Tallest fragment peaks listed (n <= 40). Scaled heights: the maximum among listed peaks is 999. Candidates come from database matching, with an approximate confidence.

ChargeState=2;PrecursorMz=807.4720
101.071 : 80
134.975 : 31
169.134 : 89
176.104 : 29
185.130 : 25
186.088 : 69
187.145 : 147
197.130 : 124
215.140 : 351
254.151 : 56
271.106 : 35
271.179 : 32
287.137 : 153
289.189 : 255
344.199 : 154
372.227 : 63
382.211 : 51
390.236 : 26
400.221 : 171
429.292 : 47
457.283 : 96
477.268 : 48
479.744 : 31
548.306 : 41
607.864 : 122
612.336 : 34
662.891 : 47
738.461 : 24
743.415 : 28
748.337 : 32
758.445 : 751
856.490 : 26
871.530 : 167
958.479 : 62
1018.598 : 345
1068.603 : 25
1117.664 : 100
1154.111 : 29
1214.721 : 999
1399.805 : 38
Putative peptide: LTGQPVFIPLASTAAK, probability 99%
Modified residues: none
Elemental formula: C75H124N18O21
Monoisotopic mass: 1612.9188 Da
Precursor error: +6.6 ppm
Protein match: Coenzyme A disulfide reductase (DEACI_2851, A0A8S0W420)
Position in protein: 299-314
Species: Acididesulfobacillus acetoxydans
Neutral mass: 1612.929 Da
Residues the ladder does not order: L1-T2, G3-Q4, P9-L10, A14-K16
Peak labels:
101.071,imm(Q)
185.130,int(LA)
186.088,int(GQ)
187.145,a2
197.130,b2-H2O
215.140,b2
254.151,b3-H2O
271.179,y3-H2O
287.137,int(TGQ)
289.189,y3
344.199,int(PVF)
372.227,y4-H2O
382.211,b4-H2O
390.236,y4
400.221,b4
457.283,int(PVFI)
477.268,y5
548.306,y6
607.864,y12²⁺
662.891,y13-H2O²⁺
743.415,b7
758.445,y8
856.490,b8
871.530,y9
1018.598,y10
1117.664,y11
1214.721,y12
1399.805,y14

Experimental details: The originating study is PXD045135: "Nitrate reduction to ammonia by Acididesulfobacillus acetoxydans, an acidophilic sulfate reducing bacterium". Organism of origin: Acididesulfobacillus acetoxydans. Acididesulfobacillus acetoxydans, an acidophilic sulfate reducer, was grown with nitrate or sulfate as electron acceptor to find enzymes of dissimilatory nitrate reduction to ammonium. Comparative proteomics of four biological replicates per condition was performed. Conditions of this sample: strain: DSM 29876; material: cells; medium: anoxic basal medium with glycerol and yeast extract; time: mid-exponential phase; treatment: nitrate as electron acceptor (20 mM nitrate). Protease used: trypsin. The fragmentation method was HCD, and the measurements were made on Orbitrap Exploris 480.